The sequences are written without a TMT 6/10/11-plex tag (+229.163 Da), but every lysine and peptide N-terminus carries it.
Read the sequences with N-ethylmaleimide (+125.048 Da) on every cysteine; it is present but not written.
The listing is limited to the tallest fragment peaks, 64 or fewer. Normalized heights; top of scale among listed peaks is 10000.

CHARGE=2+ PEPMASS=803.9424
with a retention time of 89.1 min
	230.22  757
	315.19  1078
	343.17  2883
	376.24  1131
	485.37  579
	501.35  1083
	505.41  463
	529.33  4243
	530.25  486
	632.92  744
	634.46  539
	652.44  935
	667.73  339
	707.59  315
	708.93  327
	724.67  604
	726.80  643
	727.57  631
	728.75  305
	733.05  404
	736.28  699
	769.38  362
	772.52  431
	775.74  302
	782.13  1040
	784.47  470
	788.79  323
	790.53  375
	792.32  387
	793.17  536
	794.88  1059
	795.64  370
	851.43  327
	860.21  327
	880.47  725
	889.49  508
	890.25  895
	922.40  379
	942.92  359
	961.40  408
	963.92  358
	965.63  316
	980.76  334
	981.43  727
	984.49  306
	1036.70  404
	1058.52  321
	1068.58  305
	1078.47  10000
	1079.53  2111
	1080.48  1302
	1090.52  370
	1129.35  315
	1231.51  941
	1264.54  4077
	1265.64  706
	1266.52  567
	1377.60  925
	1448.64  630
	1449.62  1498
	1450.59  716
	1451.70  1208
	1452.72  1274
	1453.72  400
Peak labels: a1 = 315.19 | b1 = 343.17 | y1 = 376.24 | a2 = 501.35 | y2 = 505.41 | b2 = 529.33 | b2 iso1 = 530.25 | y7++ = 632.92 | y3 = 652.44 | prec-H2O++ = 794.88 | y4 = 880.47 | y5 = 981.43 | y6 = 1078.47 | y6 iso1 = 1079.53 | b7 = 1231.51 | y7 = 1264.54 | y7 iso1 = 1265.64
Putative IDs:
1. LWPTCFEK: secure, 99%
Formula: C71[13C]8H117N13[15N]2O18S; Precursor mass error: +4.5 ppm; Explained intensity: 57%; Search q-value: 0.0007; Protein: Aldose reductase-related protein 2 (Akr1b8, P45377); Location: 79-86; Species: Mus musculus; Order taken from the database: none

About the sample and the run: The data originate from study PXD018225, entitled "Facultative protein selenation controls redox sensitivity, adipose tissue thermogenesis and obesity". The sample under study is from Mus musculus. The sample was digested using trypsin. Fragmentation was carried out by CID, with LTQ Orbitrap Velos as the instrument. Low-resolution MS/MS; allow 0.5 m/z on fragment masses.